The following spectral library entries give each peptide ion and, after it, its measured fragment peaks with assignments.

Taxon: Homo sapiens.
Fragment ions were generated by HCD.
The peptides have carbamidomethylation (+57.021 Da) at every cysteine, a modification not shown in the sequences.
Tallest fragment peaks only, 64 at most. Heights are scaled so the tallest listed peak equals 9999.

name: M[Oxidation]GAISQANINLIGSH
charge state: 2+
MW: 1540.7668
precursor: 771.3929
     mass Intensity assignment
  110.072      1588    imm(H)
  113.071       231
  120.081       220
  129.103       335
  136.076       364
  138.066       712     y1-18
  141.066      1915     b2-64
  155.082       212
  156.077      3144        y1
  173.130       246 int. IS-28
  175.119       625
  177.069       350        a2
  184.072       906
  184.108       259
  185.164       192
  194.093       328
  200.104       183   int. QA
  201.123       299   int. IS
  205.065      9999        b2
  212.103      2571     b3-64
  216.099       599   int. SQ
  225.098       669     y2-18
  228.135       677   int. NI
  243.109       595        y2
  248.106      2401        a3
  258.091       249     b3-18
  265.094       208
  276.102      7768        b3
  282.120       230     y3-18
  300.131      3115        y3
  341.220       687  int. INL
  345.126       329
  361.191       358        a4
  389.186       651        b4
  394.205       196
  395.206       226     y4-18
  401.179       251 int. SQAN
  412.218       215     b5-64
  413.215      1976        y4
  456.157       186
  509.274       241
  526.302      1142        y5
  622.346       319
  637.324       226
  640.344      1833        y6
  708.338       185
  724.371       197
  741.387       311
  753.416       249
  848.468       366
  854.474       317
  867.466       782        y8
  875.894       208
  903.467       193
  920.495       230     y9-18
  921.505       241 y9-18 13C
  938.503       995        y9
  981.502       232
 1049.539       611    y10-17
 1112.578       252
 1136.575       231    y11-17
 1153.599      1781       y11
 1249.646       219    y12-17
 1266.677       697       y12
Confidence: 0.99

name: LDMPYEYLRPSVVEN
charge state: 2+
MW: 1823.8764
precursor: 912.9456
     mass Intensity assignment
  120.081       863
  129.102       715
  133.061      1909        y1
  136.076      2256    imm(Y)
  201.124      1957        a2
  207.113       642
  210.080      9999
  226.083       578
  227.066      2243
  229.119      4736        b2
  233.128      1876
  235.107       558
  244.093      4255     y2-18
  261.124      2173
  262.104       594        y2
  266.151       643 int. PSV-18
  283.139       583
  284.161      1969  int. PSV
  333.670       506
  344.174       479
  359.694       500
  360.159       698        b3
  361.170       653        y3
  383.229       588 int. PSVV
  390.166      2575  int. PYE
  447.259       687
  454.773       499
  505.904       493
  509.995       851
  553.293       936
  572.286       488
  602.824       799
  610.319       961
  644.325      2849        y6
  667.341      1110
  668.375       561
  690.358       904
  691.351      1037
  732.867       621    b12^2+
  733.370      1733    y12^2+
  777.392      2309
  778.391      2854
  800.425      3225        y7
  822.413      2008 int. PYEYLR
  890.471       809
 1059.547       673     y9-17
 1073.563       737
 1076.577      3156        y9
 1083.962       697
 1105.551      1083
 1143.615       642
 1181.572       972        b9
 1182.576      2090
 1204.640      2065
 1205.632      3051       y10
 1206.620      1122
 1219.616       970
 1334.692       781
 1368.700      1045
 1465.734      3635       y12
 1466.715      3767
 1564.777       675
 1616.811       969
 1617.800      1974
Confidence: 0.99

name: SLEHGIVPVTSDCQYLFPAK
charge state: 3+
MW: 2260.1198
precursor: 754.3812
     mass Intensity assignment
  120.081      3100    imm(F)
  129.102      2131     y1-18
  130.086       661     y1-17
  133.043      1003 imm(C(cam))
  133.086      3452
  136.075      2607    imm(Y)
  143.118       921
  147.113      2732        y1
  169.097       737   int. PA
  169.133      1993
  173.128       654        a2
  175.118      3235
  176.021       633
  177.113       748
  185.165      1000
  187.107      1029
  199.180      1936
  201.123       901        b2
  226.119       605
  245.131       587
  249.098      1720
  256.164      2345
  261.157       809   int. LF
  284.160      2016
  298.177       725     y3-17
  315.202      9999        y3
  317.218       635
  362.181       599
  414.111       664
  417.229      2680     b8^2+
  439.255       710
  462.273      3769        y4
  500.235       622 int. PVTSD
  524.245       677        b5
  575.352       812        y5
  584.279       691
  597.846      2103
  606.848      3051
  607.342       899
  612.845       762
  637.330      2641        b6
  705.307       610
  718.380       669     b7-18
  736.394      7543        b7
  738.414      2262        y6
  745.377       677
  745.872       832
  788.440       914
  828.498       667
  843.890      1765    b15^2+
  866.471       852        y7
  889.488      2087
  919.483       584
  929.534      2091
  932.510       939        b9
  935.468       680
  941.520       787
  947.453       605
  959.503       796
 1002.568      1886
 1026.507      1019        y8
 1145.566       655
 1212.691      1037
 1610.334       658
Confidence: 0.99

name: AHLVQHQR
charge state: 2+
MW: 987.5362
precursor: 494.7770
     mass Intensity assignment
  110.072      2790    imm(H)
  121.539       205
  127.656       209
  129.066       276
  129.103      3115
  130.087       341
  136.077       250
  136.087       638
  147.113      1494
  166.061      1361
  175.119      1406        y1
  181.109      1769        a2
  192.077      2158
  204.134      1207
  209.104      8803        b2
  226.156       535
  232.004       347
  238.118       340
  241.083       314
  241.999       362
  244.166      5947
  251.151       563   int. HL
  253.094       610
  255.020       386
  266.125       401   int. QH
  284.010       570
  303.177       454        y2
  322.188      3838        b3
  379.212       461
  416.213       525
  421.958       386
  422.016       339
  436.651       387
  440.237      1155        y3
  453.964      1520
  454.973      3415
  455.963      1691
  459.259      2149     y7^2+
  465.959      2038
  477.260      1642
  477.824      1463
  478.976      1338
  479.979      2851
  480.966      1556
  487.251      2663
  490.961      2125
  496.986      1798
  504.977      1970
  558.276       374
  568.299      2761        y4
  569.294       442
  615.271      1603
  667.365      7485        y5
  744.315       760
  747.366       695
  763.431       527
  780.448      9999        y6
  872.379      1997
  873.395       541
  889.412      1359
  890.402       464
Confidence: 0.99